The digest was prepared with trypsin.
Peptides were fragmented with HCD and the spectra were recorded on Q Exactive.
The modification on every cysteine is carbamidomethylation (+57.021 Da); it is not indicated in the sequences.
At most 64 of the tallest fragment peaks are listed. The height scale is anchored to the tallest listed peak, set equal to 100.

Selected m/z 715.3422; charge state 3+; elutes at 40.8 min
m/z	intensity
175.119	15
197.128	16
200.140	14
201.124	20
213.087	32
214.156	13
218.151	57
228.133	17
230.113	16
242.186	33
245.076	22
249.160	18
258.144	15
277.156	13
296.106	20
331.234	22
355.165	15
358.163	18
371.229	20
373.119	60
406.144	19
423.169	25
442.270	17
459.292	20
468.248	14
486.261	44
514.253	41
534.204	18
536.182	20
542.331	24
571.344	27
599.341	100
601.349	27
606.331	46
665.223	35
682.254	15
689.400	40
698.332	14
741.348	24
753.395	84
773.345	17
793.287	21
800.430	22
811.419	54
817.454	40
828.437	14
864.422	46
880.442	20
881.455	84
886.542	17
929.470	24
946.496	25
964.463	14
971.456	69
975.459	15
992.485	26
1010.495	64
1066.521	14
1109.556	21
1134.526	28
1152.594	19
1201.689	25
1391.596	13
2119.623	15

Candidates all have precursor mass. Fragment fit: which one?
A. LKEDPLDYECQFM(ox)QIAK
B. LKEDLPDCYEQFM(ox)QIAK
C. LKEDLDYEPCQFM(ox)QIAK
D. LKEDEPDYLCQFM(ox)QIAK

Answer: B
Counting the matched b and y ions gives 11 for A, 16 for B, 12 for C and 10 for D.

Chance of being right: 99%
Interpreted peaks: y2 +AK (218.151) | y3 +I (331.234) | y4 +Q (459.292) | y5 +M(ox) (606.331) | y6 +F (753.395) | y7 +Q (881.455) | y8 +E (1010.495) | y12++ (773.345) | b2 +LK (242.186) | b3 +E (371.229) | b4 +D (486.261) | b5 +L (599.341) | b7 +PD (811.419) | b8 +C (971.456) | b9 +Y (1134.526) | b11 +EQ (1391.596) | y2-H2O (200.140) | y2-NH3 (201.124) | y4-NH3 (442.270) | y5-CH4SO (542.331) | y6-CH4SO (689.400) | y7-CH4SO (817.454) | y7-NH3 (864.422) | y8-CH4SO (946.496) | y8-H2O (992.485) | y9-CH4SO (1109.556) | b4-H2O (468.248) | a5 (571.344) | int(PD) (213.087) | int(ED) (245.076) | int(KE) (258.144) | int(EDL) (358.163) | int(PDC) (373.119) | int(QFM(ox)) (423.169) | int(PDCY) (536.182) | int(PDCYE) (665.223) | int(PDCYEQ) (793.287)